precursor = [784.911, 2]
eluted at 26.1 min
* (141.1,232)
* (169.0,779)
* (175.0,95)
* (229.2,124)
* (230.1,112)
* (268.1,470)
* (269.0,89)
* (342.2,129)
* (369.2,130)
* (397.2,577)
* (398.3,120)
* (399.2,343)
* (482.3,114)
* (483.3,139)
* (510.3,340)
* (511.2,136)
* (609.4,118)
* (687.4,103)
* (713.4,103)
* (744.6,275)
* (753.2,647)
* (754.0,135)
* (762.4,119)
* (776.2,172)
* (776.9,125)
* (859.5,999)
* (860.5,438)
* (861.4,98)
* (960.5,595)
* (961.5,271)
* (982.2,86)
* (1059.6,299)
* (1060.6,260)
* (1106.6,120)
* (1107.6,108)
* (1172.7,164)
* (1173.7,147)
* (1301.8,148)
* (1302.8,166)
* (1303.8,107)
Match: PAVELVTPGAQETEK
Confidence: 99%
Modified residues: none; Formula: C68H113N17O25; Share of listed intensity explained: 66%; Species: Mus musculus; Order not fixed by the main ion series: P1-A2, G9-K15
Peak identities:
a2	141.1
b2	169.0
b3	268.1
a4	369.2
b4	397.2
b4+i	398.3
a5	482.3
b5	510.3
b5+i	511.2
b6	609.4
y6-H2O	687.4
y7	762.4
precursor-H2O²⁺	776.2
y8	859.5
y8+i	860.5
y9	960.5
y9+i	961.5
y10	1059.6
y11	1172.7
y11+i	1173.7
y12	1301.8

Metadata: Derived from Mus musculus. The sample: strain: C57BL/6J; material: sciatic nerve myelin fraction (pooled nerves); extract: myelin isolated by sucrose gradient ultracentrifugation. Digestion was done with trypsin. Which instrument and fragmentation? Orbitrap Fusion Lumos and HCD. Fragment m/z values are accurate only to about 0.5.